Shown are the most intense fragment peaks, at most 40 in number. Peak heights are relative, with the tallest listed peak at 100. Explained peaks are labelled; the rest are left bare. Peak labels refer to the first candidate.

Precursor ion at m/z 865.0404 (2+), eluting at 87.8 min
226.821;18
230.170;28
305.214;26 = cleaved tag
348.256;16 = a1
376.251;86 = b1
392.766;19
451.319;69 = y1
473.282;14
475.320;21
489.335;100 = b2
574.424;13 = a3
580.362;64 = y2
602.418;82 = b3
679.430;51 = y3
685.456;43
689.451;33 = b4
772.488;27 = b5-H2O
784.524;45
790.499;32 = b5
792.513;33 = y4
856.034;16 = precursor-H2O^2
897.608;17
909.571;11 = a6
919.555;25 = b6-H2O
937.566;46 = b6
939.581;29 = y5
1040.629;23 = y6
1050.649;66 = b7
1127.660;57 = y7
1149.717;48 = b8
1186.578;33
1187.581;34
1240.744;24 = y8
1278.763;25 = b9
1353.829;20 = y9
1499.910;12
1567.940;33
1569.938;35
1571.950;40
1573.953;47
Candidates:
#1 [+304.2071]-ALISTFLVEK[+304.2071] | toss-up
#2 [+304.2071]-ALISTFIVEK[+304.2071] | toss-up
Observed mass: 1728.066 Da

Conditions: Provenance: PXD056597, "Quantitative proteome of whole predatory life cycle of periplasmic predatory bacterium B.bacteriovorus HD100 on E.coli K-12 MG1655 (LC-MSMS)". The sample derives from Bdellovibrio bacteriovorus HD100. Sample details: strain: HD100 and K-12 MG1655; material: cell pellet; genotype: wild type; medium: Ca/HEPES buffer. Protease: trypsin. Instrument of acquisition: Orbitrap Fusion Lumos.